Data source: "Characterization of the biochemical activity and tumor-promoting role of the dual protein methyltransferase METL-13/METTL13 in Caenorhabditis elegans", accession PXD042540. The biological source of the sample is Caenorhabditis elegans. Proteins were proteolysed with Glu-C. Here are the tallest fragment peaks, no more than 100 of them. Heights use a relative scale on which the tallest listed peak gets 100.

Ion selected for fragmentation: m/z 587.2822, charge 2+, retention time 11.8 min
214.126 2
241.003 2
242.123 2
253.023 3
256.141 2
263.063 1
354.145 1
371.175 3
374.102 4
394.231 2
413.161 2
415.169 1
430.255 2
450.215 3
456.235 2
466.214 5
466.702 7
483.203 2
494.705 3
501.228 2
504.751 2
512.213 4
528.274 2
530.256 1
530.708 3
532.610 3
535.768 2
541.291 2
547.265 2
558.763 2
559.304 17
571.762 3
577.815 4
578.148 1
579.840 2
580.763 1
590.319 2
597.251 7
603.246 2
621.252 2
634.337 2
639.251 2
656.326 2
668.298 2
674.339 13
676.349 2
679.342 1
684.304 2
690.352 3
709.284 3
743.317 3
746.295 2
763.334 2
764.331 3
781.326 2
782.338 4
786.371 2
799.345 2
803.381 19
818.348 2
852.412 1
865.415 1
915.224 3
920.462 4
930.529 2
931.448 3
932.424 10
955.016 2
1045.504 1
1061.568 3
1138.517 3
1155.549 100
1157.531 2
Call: QLEEDPSVKE
How sure: secure
Mods: none | Molecular formula: C49H80N12O21 | Calculated mass: 1172.5561 Da | Precursor error: -5.3 ppm | Matched intensity: 24% | Bond coverage: 6 of 9 | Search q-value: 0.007 | Measured neutral mass: 1172.550 Da | Residues the ladder does not order: P6-S7, V8-E10
Annotated peaks: b4-NH3 (483.203) | b9-H2O++ (504.751) | y5-H2O (541.291) | y5 (559.304) | b5-H2O (597.251) | y6-H2O (656.326) | y6 (674.339) | b7-H2O (781.326) | b7 (799.345) | y7 (803.381) | y8 (932.424) | y9 (1045.504)